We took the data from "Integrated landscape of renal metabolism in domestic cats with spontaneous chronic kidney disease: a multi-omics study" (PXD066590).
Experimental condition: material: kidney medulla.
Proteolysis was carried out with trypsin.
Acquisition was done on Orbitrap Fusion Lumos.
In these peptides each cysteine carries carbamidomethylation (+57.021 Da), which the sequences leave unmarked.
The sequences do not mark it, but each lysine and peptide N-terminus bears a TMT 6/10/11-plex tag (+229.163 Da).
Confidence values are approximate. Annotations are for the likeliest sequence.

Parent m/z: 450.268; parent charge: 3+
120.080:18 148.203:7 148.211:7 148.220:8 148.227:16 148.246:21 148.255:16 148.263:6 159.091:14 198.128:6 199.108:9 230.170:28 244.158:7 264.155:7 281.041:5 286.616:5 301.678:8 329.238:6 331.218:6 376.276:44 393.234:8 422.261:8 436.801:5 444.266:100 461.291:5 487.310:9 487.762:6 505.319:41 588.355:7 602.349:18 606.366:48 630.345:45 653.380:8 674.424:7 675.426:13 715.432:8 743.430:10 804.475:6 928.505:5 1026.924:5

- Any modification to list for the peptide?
  None.

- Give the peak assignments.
  y1 +K = 376.276, y2 +E = 505.319, y3 +T = 606.366, b1 +V = 329.238, b2 +D = 444.266, b3 +W = 630.345, b4 +L = 743.430, y2-H2O = 487.310, y2-H2O^2+ = 244.158, y3-H2O = 588.355, a3 = 602.349, a4 = 715.432, imm. W = 159.091, tag ion = 230.170

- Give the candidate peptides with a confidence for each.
  VDWLTEK, 0.99